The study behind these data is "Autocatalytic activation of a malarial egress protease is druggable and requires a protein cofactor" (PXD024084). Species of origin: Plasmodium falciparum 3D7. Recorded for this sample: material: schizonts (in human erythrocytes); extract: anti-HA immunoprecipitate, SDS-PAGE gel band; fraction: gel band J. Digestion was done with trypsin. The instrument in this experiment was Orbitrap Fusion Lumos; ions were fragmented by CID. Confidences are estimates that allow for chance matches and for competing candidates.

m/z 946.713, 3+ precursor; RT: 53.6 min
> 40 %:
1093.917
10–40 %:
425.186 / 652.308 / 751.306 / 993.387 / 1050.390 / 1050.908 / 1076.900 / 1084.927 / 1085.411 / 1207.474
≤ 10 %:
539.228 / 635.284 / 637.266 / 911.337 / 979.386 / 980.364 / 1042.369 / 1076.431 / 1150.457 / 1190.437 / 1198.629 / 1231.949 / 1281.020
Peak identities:
1093.917,y19(2+)
652.308,b5
1085.411,y19-17(2+)
1207.474,y10
1050.390,y18(2+)
993.387,y17(2+)
425.186,b3
1084.927,y19-18(2+)
751.306,y6
1150.457,y20(2+)
979.386,y8
539.228,b4
635.284,b5-17
637.266,y5
1190.437,y10-17
Assignment: NFYNISNEN(deam)GDNTFNNNNNNM(ox)DNK
Conf.: 60%
Close rivals: NFYNISNENGDN(deam)TFNNNNNNM(ox)DNK (confidence 15%); NFYNISN(deam)ENGDNTFNNNNNNM(ox)DNK (confidence 10%)
Neutral mass: 2837.117 Da